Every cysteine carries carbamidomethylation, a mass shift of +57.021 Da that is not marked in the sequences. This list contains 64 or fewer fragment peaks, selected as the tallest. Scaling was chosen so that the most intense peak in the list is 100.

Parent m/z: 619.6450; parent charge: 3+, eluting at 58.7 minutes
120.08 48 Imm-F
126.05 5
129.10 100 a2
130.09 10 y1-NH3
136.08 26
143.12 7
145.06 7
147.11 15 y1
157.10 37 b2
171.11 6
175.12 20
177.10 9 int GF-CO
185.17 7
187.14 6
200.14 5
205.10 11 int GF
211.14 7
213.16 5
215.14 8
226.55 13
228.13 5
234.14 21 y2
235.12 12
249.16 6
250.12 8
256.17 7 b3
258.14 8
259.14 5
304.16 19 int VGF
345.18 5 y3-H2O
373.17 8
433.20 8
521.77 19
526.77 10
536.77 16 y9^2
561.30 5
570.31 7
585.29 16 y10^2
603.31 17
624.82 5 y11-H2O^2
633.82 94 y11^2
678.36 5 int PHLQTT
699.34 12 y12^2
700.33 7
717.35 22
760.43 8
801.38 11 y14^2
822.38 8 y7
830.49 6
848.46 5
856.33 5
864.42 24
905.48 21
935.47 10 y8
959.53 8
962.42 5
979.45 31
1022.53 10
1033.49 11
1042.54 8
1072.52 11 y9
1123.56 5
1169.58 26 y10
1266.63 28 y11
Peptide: GVVGFMPPHLQTTEESK
Posterior probability: 0.99
Lower-ranked matches: n/a
Elemental formula: C82H129N21O26S | Precursor mass error: -0.4 ppm | Intensity explained: 56% | Organism: Fervidobacterium pennivorans | Precursor neutral mass: 1855.913 Da

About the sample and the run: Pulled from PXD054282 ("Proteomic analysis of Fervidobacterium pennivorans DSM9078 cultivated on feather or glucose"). The sample was prepared from Fervidobacterium pennivorans DSM 9078. The sample: strain: DSM 9078; genome: CP003260. The proteins were cleaved with trypsin. Tandem mass spectra were obtained on Orbitrap Exploris 480.